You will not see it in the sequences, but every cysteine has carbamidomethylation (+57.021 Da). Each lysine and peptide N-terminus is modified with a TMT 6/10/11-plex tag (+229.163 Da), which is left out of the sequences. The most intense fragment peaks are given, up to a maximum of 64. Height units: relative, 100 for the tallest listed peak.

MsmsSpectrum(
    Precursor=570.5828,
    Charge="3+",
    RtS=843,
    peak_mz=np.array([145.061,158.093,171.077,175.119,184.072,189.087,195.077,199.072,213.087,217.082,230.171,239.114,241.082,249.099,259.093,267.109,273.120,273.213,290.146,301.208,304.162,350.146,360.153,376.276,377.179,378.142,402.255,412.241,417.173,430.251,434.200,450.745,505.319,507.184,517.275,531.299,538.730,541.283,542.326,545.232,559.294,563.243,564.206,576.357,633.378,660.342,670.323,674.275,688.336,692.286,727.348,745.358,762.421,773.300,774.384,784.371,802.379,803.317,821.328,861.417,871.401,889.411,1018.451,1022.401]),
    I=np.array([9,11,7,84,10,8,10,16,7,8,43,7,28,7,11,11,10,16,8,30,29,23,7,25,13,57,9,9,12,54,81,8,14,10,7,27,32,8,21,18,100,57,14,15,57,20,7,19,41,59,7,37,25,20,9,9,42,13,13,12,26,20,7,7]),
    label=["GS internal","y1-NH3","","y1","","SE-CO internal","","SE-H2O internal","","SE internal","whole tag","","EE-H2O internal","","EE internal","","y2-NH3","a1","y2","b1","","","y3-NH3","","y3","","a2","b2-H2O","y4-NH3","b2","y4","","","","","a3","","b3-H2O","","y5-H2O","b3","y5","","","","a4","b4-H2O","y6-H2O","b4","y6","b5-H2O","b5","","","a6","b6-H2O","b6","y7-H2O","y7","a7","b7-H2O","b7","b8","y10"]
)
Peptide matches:
1) AEEEGGSEEEGSDR - 0.99
Modifications: only the fixed ones
Calculated monoisotopic mass: 1708.7227 Da
Error: +2.3 ppm
Intensity explained: 71%
Backbone bonds with an ion: 13 of 13
Protein: Neurofilament medium polypeptide (Nefm, P08553)
Protein positions: 709-722
Precursor neutral mass: 1708.727 Da
Order not shown by the fragments: none

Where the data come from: Species: Mus musculus. Sample conditions: material: spinal cord, Triton X-100 insoluble fraction; extract: 0.5% Triton X-100 insoluble fraction. The protease used was trypsin. The instrument used was Orbitrap Fusion Lumos.